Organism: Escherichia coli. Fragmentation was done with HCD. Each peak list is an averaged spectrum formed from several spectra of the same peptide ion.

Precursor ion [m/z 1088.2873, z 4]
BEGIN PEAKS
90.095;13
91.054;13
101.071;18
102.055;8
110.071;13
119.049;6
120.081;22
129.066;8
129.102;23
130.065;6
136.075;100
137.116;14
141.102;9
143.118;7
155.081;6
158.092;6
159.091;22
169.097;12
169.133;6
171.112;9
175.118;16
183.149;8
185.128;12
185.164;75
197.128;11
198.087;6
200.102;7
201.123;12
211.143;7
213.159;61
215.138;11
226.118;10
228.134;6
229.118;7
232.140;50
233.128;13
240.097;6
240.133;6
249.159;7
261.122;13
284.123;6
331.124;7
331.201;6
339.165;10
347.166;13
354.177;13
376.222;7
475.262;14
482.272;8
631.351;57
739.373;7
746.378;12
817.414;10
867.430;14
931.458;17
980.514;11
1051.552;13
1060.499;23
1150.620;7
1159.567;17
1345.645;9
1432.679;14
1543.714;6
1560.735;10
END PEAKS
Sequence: VIYPAGQKQEQLAVTNNDENSTYLIQSWVENADGVKDGR - 0.90
Molecular formula: C188H293N53O66; Explained intensity: 72%; Bond coverage: 15 of 38
Peak annotations:
175.118: y1
232.140: y2
347.166: y3
475.262: y4
159.091: y4^3+
631.351: y6
746.378: y7
817.414: y8
931.458: y9
1060.499: y10
1159.567: y11
1345.645: y12
1432.679: y13
1560.735: y14
213.159: b2
376.222: b3
158.092: y1-NH3
1543.714: y14-NH3
185.164: a2
129.066: internal-AG
141.102: internal-PA-CO
143.118: internal-AV-CO
169.097: internal-PA
171.112: internal-AV
185.128: internal-LA
201.123: internal-VT
226.118: internal-PAG
229.118: internal-VE
233.128: internal-YP-CO
261.122: internal-YP
331.124: internal-ENS
354.177: internal-PAGQ
482.272: internal-PAGQK
101.071: Imm-Q
102.055: Imm-E
136.075: Imm-Y